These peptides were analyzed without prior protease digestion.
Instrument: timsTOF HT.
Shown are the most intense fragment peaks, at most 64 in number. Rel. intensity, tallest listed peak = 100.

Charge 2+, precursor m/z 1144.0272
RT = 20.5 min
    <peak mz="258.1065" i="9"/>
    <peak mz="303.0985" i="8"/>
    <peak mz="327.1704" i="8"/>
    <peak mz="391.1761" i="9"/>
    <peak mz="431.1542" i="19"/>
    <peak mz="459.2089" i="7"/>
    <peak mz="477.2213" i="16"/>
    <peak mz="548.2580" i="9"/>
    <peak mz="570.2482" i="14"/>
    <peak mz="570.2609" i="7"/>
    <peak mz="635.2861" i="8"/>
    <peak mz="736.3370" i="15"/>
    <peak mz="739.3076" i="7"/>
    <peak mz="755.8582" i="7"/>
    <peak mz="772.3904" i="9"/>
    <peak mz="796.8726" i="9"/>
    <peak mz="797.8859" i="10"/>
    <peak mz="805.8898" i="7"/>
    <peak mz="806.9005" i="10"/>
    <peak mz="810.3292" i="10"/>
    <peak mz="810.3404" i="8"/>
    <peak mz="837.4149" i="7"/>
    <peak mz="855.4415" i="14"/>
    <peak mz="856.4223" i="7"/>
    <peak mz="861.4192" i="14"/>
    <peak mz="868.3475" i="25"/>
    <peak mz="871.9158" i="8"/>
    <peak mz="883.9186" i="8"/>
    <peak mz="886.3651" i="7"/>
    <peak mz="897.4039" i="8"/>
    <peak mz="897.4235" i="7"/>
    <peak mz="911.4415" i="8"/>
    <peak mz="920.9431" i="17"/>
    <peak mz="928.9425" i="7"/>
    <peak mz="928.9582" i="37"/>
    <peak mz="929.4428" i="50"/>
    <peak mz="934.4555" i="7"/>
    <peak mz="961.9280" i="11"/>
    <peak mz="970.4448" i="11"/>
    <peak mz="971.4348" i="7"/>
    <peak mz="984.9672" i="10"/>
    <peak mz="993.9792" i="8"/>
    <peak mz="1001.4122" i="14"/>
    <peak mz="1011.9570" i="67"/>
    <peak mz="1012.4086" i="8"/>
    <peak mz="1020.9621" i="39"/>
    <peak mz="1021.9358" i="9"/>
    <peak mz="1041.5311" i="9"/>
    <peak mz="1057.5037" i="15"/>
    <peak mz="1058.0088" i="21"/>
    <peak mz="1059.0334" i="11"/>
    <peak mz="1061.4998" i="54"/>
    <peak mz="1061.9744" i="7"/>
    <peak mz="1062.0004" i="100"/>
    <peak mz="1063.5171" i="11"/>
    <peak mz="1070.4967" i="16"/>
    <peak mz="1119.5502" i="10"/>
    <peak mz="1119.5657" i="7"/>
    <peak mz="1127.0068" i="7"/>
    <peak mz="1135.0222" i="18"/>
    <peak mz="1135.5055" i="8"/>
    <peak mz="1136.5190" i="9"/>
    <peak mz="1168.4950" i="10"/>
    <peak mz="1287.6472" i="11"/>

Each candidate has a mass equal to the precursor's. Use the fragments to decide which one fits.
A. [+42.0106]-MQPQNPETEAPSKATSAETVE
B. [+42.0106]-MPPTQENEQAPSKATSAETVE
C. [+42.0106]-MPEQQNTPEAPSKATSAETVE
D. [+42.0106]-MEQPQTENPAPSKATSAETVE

Option D, [+42.0106]-MEQPQTENPAPSKATSAETVE. Ion types: b and y; matched: 10 for A, 10 for B, 10 for C and 15 for D.

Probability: 99%
Fragment assignments:
m/z 477.2213: y4
m/z 548.2580: y5
m/z 635.2861: y6
m/z 736.3370: y7
m/z 1119.5502: y11
m/z 1287.6472: y13
m/z 928.9425: y18++
m/z 1057.5037: y20++
m/z 303.0985: b2
m/z 431.1542: b3
m/z 886.3651: b7
m/z 1168.4950: b10
m/z 970.4448: b18++
m/z 1020.9621: b19++
m/z 1070.4967: b20++
m/z 459.2089: y4-H2O
m/z 871.9158: y17-NH3++
m/z 739.3076: b6-H2O
m/z 868.3475: b7-H2O
m/z 897.4039: b17-NH3++
m/z 961.9280: b18-NH3++
m/z 1011.9570: b19-H2O++
m/z 1061.4998: b20-H2O++
m/z 1061.9744: b20-NH3++
m/z 1135.0222: prec-H2O++
m/z 1135.5055: prec-NH3++
m/z 258.1065: internal-EQ
m/z 570.2482: internal-PQTEN
m/z 1058.0088: y20++ iso1
m/z 1062.0004: b20-H2O++ iso1